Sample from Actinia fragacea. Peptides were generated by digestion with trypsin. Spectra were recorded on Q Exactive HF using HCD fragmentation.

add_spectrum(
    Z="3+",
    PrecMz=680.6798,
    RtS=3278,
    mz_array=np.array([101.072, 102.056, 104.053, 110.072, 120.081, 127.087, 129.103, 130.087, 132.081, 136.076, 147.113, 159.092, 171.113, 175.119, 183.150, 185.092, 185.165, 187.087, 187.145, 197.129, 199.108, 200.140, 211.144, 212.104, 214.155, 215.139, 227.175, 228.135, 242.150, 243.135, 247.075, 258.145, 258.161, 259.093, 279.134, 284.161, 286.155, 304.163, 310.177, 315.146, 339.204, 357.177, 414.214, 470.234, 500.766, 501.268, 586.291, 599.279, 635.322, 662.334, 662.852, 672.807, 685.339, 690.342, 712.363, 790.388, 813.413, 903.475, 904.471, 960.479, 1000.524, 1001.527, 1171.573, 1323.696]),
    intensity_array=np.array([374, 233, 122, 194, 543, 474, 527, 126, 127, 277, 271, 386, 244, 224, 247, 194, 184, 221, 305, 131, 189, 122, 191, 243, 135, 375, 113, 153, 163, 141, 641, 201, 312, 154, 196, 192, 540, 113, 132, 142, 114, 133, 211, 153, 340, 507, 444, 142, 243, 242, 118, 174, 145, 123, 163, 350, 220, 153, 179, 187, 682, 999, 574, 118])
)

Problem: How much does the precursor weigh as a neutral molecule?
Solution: It is 2039.018 Da, since (m/z − 1.00728) × 3 gives that value.

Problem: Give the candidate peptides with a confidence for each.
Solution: VWQLGSPTPNFTLEGHEK - 99%

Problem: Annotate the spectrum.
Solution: 101.072 [Q immonium] | 102.056 [E immonium] | 110.072 [H immonium] | 120.081 [F immonium] | 129.103 [y1-H2O] | 130.087 [y1-NH3] | 147.113 [y1] | 159.092 [W immonium] | 258.145 [y2-H2O] | 258.161 [a2] | 286.155 [b2] | 414.214 [b3] | 470.234 [y4] | 586.291 [y10 2+] | 599.279 [y5] | 685.339 [y12 2+] | 712.363 [y6] | 813.413 [y7] | 960.479 [y8] | 1171.573 [y10]

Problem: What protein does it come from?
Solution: Coatomer subunit beta' (LOC116298777, A0A6P8I3Q1, Actinia tenebrosa), residues 169 to 186.

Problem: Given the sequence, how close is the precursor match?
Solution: +3.1 ppm, based on a calculated m/z of 680.6777.